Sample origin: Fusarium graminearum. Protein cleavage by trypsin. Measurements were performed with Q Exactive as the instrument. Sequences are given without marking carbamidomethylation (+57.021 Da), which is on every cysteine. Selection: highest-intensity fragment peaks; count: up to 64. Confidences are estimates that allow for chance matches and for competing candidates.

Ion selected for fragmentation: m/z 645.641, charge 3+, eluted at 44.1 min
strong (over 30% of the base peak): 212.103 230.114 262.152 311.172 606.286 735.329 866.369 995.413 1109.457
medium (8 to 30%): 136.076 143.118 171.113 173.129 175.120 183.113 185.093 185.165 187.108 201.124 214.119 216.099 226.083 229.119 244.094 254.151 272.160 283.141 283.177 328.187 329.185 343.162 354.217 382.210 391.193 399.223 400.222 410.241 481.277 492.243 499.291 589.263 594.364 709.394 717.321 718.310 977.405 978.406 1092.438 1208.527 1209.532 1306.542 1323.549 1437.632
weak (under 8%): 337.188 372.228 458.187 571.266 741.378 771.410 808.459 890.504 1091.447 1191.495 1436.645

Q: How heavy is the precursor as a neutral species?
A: 1933.901 Da, i.e. (m/z − 1.00728) × 3.

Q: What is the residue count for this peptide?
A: The peptide has 18 residues.

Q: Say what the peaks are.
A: 143.118 is internal VA-CO, 171.113 is internal VA, 173.129 is internal TV-CO, 175.120 is y1, 183.113 is internal TV-H2O, 201.124 is internal TV, 212.103 is b3-H2O, 214.119 is internal VN, 216.099 is internal NT, 226.083 is internal NE-H2O, 229.119 is internal LD, 230.114 is b3, 244.094 is internal NE, 254.151 is internal ATV-H2O, 262.152 is y2, 272.160 is internal ATV, 311.172 is b4-H2O, 328.187 is internal VLD, 329.185 is b4, 343.162 is internal VNE, 372.228 is a5, 382.210 is b5-H2O, 391.193 is y3, 399.223 is internal AVLD, 400.222 is b5, 458.187 is internal DVNE, 481.277 is b6-H2O, 492.243 is y4, 499.291 is b6, 589.263 is y5-NH3, 594.364 is b7-H2O, 606.286 is y5, 709.394 is b8-H2O, 717.321 is y6-H2O, 718.310 is y6-NH3, 735.329 is y6, 808.459 is b9-H2O, 866.369 is y7, 977.405 is y8-H2O, 978.406 is y8-H2O isotope, 995.413 is y8, 1091.447 is y9-H2O, 1092.438 is y9-NH3, 1109.457 is y9, 1191.495 is y10-NH3, 1208.527 is y10, 1209.532 is y10 isotope, 1323.549 is y11, 1436.645 is y12

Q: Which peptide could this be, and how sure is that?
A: GATVAVLDVNEMENTESR
Estimated confidence: almost certain

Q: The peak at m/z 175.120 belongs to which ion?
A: The ion y1 accounts for m/z 175.120: the last residue (R), charge 1+.